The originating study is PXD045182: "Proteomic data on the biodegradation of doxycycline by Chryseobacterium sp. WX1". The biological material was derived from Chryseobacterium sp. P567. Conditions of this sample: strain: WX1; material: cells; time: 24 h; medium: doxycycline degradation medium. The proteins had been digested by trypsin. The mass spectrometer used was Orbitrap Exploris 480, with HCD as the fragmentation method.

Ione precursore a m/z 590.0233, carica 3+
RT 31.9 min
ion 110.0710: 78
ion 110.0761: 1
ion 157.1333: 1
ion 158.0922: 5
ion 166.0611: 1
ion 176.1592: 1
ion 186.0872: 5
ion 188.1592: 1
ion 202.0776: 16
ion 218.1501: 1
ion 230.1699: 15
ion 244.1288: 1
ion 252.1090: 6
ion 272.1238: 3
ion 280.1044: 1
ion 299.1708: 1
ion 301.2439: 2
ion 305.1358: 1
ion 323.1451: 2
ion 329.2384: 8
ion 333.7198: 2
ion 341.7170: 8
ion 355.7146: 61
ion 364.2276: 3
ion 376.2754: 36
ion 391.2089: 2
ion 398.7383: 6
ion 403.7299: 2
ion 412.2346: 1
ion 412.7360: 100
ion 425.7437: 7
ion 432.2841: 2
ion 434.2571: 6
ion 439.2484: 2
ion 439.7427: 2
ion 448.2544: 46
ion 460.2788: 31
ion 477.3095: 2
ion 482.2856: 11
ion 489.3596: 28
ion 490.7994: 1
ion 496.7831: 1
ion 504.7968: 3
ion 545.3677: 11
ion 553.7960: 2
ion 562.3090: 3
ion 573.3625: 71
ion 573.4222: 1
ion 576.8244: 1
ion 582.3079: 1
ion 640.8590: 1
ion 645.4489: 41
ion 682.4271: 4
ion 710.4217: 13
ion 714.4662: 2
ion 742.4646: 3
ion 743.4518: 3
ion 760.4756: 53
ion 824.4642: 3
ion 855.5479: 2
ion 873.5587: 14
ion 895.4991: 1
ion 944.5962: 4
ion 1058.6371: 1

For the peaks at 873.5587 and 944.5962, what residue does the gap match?
A residue mass of 71.0371, that of alanine (A), matches the observed gap of 71.0375.

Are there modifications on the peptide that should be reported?
Yes, a TMT 6/10/11-plex tag on the N-terminus, deamidation on N8 and a TMT 6/10/11-plex tag on K12.

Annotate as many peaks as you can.
Imm-H 110.0710; int NA-28 158.0922; int NA 186.0872; cleaved tag 230.1699; int HN 252.1090; int N(deam)GV 272.1238; int NAL 299.1708; a1 301.2439; int HNA 323.1451; b1 329.2384; b4^2+ 355.7146; y1 376.2754; b5-18^2+ 403.7299; b5^2+ 412.7360; a2 432.2841; b6-18^2+ 439.2484; b6-17^2+ 439.7427; b6^2+ 448.2544; b2 460.2788; y2 489.3596; b7^2+ 504.7968; a3 545.3677; b8-17^2+ 553.7960; b8^2+ 562.3090; b3 573.3625; b9-17^2+ 582.3079; y4 645.4489; a4 682.4271; b4 710.4217; y5-17 743.4518; y5 760.4756; b5 824.4642; y6 873.5587; b6 895.4991; y7 944.5962; y8 1058.6371

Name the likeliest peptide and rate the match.
(tmt)-VMIHNALN(deam)GVIK(tmt) (prob. 99%)

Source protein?
Efflux RND transporter periplasmic adaptor subunit (EU348_18565, A0A411DRV0, Chryseobacterium indologenes), residues 289 to 300.